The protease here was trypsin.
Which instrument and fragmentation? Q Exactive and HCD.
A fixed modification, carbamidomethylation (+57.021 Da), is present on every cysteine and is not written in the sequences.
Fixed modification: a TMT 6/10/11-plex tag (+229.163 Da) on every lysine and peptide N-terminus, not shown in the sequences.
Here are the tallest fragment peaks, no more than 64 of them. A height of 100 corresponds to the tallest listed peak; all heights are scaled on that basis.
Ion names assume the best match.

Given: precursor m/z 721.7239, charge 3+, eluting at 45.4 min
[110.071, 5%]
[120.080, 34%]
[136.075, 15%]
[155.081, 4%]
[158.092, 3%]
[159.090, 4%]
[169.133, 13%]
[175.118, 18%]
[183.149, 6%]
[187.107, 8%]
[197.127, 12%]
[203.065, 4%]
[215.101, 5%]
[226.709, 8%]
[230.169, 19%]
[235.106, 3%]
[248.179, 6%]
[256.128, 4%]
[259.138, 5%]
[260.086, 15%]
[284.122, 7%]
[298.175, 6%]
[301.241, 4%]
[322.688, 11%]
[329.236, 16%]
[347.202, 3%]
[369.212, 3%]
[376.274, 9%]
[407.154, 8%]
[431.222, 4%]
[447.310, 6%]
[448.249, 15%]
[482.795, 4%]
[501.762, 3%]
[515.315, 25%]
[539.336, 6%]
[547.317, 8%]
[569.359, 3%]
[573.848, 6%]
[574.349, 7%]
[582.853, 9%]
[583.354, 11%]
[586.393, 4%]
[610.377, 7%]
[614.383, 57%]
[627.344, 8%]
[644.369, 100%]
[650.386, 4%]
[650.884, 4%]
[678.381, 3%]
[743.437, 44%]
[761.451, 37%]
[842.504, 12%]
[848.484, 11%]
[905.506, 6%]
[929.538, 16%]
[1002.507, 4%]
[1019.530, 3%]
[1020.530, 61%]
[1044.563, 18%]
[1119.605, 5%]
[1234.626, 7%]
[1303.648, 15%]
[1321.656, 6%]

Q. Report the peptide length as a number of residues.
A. Residues: 18.

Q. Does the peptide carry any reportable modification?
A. None.

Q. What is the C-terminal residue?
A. Arginine (R).

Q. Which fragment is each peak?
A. 175.118 is y1, 347.202 is y3, 448.249 is y4, 547.317 is y5, 644.369 is y6, 322.688 is y6^2+, 743.437 is y7, 842.504 is y8, 929.538 is y9, 1044.563 is y10, 329.236 is b1, 515.315 is b2, 614.383 is b3, 761.451 is b4, 848.484 is b5, 905.506 is b6, 1020.530 is b7, 1119.605 is b8, 1234.626 is b9, 1321.656 is b10, 158.092 is y1-17, 259.138 is y2-17, 431.222 is y4-17, 627.344 is y6-17, 1303.648 is b10-18, 301.241 is a1, 586.393 is a3, 169.133 is internal VP-28, 187.107 is internal SV, 197.127 is internal VP, 203.065 is internal DS, 215.101 is internal DV, 235.106 is internal FS, 260.086 is internal SGD, 298.175 is internal PVT, 369.212 is internal PVTA, 407.154 is internal FSGD, 120.080 is imm F, 159.090 is imm W, 230.169 is tag ion

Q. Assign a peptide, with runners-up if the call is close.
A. VWVFSGDVDSVVPVTATR (prob. 0.99)

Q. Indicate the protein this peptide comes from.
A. Serine carboxypeptidase-like 25 (SCPL25, Q8L9Y0), residues 387 to 404; the same sequence is also encoded elsewhere (other genes: 1).